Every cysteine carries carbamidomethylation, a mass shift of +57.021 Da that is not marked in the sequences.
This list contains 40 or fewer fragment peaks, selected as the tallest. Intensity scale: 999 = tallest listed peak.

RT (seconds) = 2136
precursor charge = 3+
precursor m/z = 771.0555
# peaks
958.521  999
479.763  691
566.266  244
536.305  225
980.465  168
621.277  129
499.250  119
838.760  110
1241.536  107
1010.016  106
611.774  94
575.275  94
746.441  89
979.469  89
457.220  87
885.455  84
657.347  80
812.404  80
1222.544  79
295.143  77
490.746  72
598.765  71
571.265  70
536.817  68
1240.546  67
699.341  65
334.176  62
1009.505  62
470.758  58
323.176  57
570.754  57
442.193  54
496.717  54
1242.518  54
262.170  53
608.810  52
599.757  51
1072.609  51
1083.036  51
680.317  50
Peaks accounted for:
- y6, 746.441
- y8 +PD, 958.521
- y8++, 479.763
- y9++ +L, 536.305
- b2 +FF, 295.143
- b5 +TFH, 680.317
- b8 +ADI, 979.469
- b10 +CT, 1240.546
- y8-H2O++, 470.758
- b10-H2O, 1222.544
- b10-H2O++, 611.774
- int. TFHA, 457.220
Proposed peptide: FFTFHADICTLPDTEKQIK
Posterior probability: 90%
Modifications: only the fixed ones
Formula: C106H159N25O31S
Observed mass: 2310.145 Da

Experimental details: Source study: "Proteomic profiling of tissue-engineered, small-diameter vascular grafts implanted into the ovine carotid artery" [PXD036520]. Sampled organism(s): Ovis aries. The enzyme used for digestion was trypsin. Acquired on timsTOF Pro.